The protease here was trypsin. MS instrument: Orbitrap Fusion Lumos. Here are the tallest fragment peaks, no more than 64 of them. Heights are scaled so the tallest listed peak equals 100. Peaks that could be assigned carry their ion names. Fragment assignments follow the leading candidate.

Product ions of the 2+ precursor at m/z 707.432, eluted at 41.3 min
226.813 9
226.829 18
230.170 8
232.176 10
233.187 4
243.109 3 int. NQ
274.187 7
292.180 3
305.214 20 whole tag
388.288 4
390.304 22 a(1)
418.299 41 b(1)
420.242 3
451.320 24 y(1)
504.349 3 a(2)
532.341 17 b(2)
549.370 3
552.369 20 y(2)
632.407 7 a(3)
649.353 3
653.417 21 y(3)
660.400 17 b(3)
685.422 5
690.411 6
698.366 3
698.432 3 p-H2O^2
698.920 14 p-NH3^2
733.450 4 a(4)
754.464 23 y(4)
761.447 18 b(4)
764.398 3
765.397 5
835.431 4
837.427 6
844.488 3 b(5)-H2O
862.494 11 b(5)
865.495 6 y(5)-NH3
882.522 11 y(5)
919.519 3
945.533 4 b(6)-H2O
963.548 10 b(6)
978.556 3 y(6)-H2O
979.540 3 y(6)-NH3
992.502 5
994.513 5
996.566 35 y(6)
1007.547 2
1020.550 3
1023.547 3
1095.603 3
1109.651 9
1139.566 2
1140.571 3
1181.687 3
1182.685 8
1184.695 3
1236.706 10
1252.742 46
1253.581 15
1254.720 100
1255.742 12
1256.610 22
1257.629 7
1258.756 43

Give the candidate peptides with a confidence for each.
(+304.21)-INQTTTK(+304.21)
Conf.: secure, 99%
Other candidates: nothing close